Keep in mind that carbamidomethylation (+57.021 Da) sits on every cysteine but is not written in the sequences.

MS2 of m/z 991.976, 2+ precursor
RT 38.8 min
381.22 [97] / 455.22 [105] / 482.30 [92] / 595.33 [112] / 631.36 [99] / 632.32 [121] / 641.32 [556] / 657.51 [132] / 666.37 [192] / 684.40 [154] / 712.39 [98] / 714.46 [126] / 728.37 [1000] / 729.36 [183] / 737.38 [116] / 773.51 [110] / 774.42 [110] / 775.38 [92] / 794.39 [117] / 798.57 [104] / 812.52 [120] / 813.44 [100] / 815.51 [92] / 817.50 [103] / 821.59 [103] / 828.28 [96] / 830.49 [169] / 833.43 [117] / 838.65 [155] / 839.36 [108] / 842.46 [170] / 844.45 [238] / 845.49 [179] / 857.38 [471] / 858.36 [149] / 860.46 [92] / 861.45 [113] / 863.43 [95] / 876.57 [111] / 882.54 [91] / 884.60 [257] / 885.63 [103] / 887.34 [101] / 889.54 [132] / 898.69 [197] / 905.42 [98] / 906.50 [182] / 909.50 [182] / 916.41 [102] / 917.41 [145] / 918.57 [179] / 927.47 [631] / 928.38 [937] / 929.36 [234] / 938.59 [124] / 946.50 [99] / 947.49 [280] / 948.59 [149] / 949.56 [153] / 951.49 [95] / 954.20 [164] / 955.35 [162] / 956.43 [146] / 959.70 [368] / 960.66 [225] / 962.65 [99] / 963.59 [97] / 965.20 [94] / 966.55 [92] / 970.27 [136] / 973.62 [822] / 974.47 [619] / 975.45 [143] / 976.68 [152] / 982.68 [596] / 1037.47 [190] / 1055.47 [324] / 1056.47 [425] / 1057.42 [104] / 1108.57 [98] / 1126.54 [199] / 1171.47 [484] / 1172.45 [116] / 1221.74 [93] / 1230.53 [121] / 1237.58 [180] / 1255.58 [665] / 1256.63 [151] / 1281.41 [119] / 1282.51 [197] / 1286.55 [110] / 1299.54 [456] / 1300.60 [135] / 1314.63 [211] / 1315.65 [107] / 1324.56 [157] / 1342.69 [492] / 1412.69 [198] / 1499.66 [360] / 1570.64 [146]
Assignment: GEILASLQDGAAESPYGHPA
ID confidence: 99%
Modified residues: none; Molecular formula: C86H131N23O31; Calculated mass: 1981.9381 Da; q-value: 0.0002; Measured neutral mass: 1981.937 Da; Specificity: one end was not made by the enzyme
Fragment matches: 381.22 -> y4; 641.32 -> y6; 728.37 -> y7; 857.38 -> y8; 928.38 -> y9; 1056.47 -> y11; 1171.47 -> y12; 1299.54 -> y13; 1412.69 -> y14; 1499.66 -> y15; 1570.64 -> y16; 842.46 -> y17²⁺; 684.40 -> b7; 812.52 -> b8; 927.47 -> b9; 1055.47 -> b11; 1126.54 -> b12; 1255.58 -> b13; 1342.69 -> b14; 839.36 -> y8-H2O; 1282.51 -> y13-NH3; 666.37 -> b7-H2O; 794.39 -> b8-H2O; 909.50 -> b9-H2O; 966.55 -> b10-H2O; 1037.47 -> b11-H2O; 1108.57 -> b12-H2O; 1237.58 -> b13-H2O; 1324.56 -> b14-H2O; 982.68 -> p-H2O²⁺; 729.36 -> y7+i; 858.36 -> y8+i; 929.36 -> y9+i; 1057.42 -> y11+i; 1172.45 -> y12+i; 1256.63 -> b13+i; 1300.60 -> y13+i

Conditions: Experimental condition: run type: standard; material: synthetic tryptic peptide pool. The fragmentation method was CID, and the measurements were made on Orbitrap Fusion ETD. MS2 resolution: low (0.5 m/z tolerance). The peptides are synthetic standards.